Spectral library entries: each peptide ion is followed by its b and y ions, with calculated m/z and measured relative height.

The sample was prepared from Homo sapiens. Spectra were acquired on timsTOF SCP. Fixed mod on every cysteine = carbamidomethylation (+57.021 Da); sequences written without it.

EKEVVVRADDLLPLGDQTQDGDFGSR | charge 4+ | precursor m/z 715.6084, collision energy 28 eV
1367.753 (0.161) b12
982.422 (0.306) y9
881.375 (0.508) y8
875.473 (0.395) b16++
817.959 (0.476) b15++
789.448 (0.274) b14++
753.316 (0.444) y7
732.906 (0.645) b13++
684.393 (0.548) b6
684.380 (0.742) b12++
638.289 (0.927) y6
627.838 (0.936) b11++
581.268 (0.516) y5
571.296 (1.000) b10++
555.744 (0.702) y10++
491.715 (0.419) y9++
466.241 (0.444) y4
441.191 (0.807) y8++
319.172 (0.452) y3

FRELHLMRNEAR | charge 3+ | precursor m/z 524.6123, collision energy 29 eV
776.383 (0.607) y6
683.362 (0.813) b5
663.840 (0.664) b10++
634.830 (0.691) y10++
599.319 (0.533) b9++
570.309 (0.691) y9++
546.303 (0.243) b4
513.767 (1.000) y8++
489.242 (0.411) y4
445.237 (0.598) y7++
433.219 (0.925) b3
398.727 (0.551) b6++
375.199 (0.439) y3
342.185 (0.841) b5++
246.156 (0.832) y2

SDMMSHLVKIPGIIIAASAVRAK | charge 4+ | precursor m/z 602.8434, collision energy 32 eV
886.547 (0.486) y9
773.463 (0.449) y8
761.910 (0.083) b14++
702.426 (0.248) y7
633.898 (1.000) y13++
620.315 (0.798) b11++
544.357 (0.284) y5
473.319 (0.981) y4

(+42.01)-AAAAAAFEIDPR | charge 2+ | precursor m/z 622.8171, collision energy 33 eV
1131.579 (0.019) y11
973.463 (0.326) b10
858.436 (0.020) b9
629.325 (0.027) y5
469.241 (0.026) b6
398.203 (0.026) b5
387.199 (0.048) y3
327.166 (0.045) b4
272.172 (1.000) y2
256.129 (0.038) b3

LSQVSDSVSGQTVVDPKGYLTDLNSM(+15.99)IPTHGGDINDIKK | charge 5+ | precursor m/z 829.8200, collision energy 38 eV
1294.675 (0.203) y12
1288.638 (0.203) b13
1252.629 (0.425) b24++
1088.522 (0.265) b11
1043.018 (0.257) y19++
992.494 (0.381) y18++
960.463 (0.416) b10
959.516 (0.558) y9
934.980 (0.672) y17++
892.955 (0.682) b18++
878.438 (0.903) y16++
864.444 (0.699) b17++
821.417 (0.540) y15++
816.410 (0.469) b8
777.901 (0.672) y14++
730.446 (0.195) y6
717.341 (0.664) b7
704.383 (0.354) y13++
647.841 (0.690) y12++
630.309 (0.257) b6
617.362 (0.336) y5
515.282 (0.496) b5
503.319 (0.425) y4
428.250 (0.451) b4
388.292 (1.000) y3
329.182 (0.690) b3
275.208 (0.522) y2
201.123 (0.788) b2

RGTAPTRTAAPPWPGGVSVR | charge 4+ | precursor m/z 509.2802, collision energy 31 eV
857.463 (0.455) y8
682.365 (0.891) b13++
671.383 (1.000) y7
647.849 (0.527) y13++
584.315 (0.455) b6
574.331 (0.500) y6
540.799 (0.509) b11++
517.309 (0.482) y5
492.273 (0.655) b10++
460.288 (0.400) y4
456.754 (0.455) b9++
386.215 (0.509) b4
370.712 (0.709) b7++
336.195 (0.864) y7++